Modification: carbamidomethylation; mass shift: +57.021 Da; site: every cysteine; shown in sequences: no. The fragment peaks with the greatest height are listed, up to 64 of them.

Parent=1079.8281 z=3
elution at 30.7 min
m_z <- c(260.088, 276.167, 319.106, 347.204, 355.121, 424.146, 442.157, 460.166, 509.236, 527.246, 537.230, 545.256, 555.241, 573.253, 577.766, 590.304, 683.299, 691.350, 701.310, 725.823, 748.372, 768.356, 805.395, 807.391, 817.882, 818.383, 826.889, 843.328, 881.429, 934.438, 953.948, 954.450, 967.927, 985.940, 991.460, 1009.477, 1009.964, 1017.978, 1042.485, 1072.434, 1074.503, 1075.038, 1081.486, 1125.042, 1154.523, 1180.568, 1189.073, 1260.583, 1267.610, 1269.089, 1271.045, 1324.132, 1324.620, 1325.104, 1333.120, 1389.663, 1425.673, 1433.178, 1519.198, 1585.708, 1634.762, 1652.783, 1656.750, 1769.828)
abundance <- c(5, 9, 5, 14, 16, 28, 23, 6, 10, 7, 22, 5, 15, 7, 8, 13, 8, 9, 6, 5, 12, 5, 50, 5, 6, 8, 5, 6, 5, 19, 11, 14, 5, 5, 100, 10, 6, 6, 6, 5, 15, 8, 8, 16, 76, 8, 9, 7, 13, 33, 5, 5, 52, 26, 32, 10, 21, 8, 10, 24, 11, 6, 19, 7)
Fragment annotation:
y2 +TR	276.167
y3 +A	347.204
y5 +GW	590.304
y6 +T	691.350
y7 +G	748.372
y8 +G	805.395
y9 +E	934.438
y10 +G	991.460
y11 +Y	1154.523
y11²⁺	577.766
y12 +L	1267.610
y13 +G	1324.620
y14 +T	1425.673
y15 +C	1585.708
y16 +A	1656.750
y17 +L	1769.828
y18²⁺ +H	953.948
y19²⁺ +Q	1017.978
y21²⁺ +TL	1125.042
y22²⁺ +Q	1189.073
y23²⁺ +C	1269.089
y24²⁺ +Q	1333.120
y25²⁺ +I	1389.663
y26²⁺ +S	1433.178
y28²⁺ +N[Deamidated]G	1519.198
b5	460.166
b6 +I	573.253
b7 +Q	701.310
b15	1652.783
b15²⁺	826.889
b18²⁺ +CTG	985.940
b19²⁺ +L	1042.485
y22-NH3²⁺	1180.568
y23-NH3²⁺	1260.583
b5-H2O	442.157
b6-H2O	555.241
b7-H2O	683.299
b8-H2O	843.328
b10-H2O	1072.434
b13-H2O²⁺	725.823
b15-H2O	1634.762
b15-H2O²⁺	817.882
b15-NH3²⁺	818.383
a6	545.256
int N[Deamidated]GS	260.088
int CTG	319.106
y18²⁺ isotope	954.450
Best match: EAN[Deamidated]GSIQCQTLQHLACTGLYGEGGTGWATR
Assignment confidence: 95%
Lower-ranked matches: none
Modified residues: deamidation on N3
Chemical formula: C135H209N41O48S2
Monoisotopic mass: 3236.4615 Da
Precursor mass error: +0.3 ppm
Matched intensity: 80%
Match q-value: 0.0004
Species: Myxococcus xanthus

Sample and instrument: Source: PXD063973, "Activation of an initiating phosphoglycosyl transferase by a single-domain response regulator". The sample was prepared from Myxococcus xanthus DK 1622. Conditions of this sample: strain: DK1622 background; material: cells. Enzyme: trypsin. The measurements used Orbitrap Exploris 480 as the mass spectrometer and HCD for fragmentation.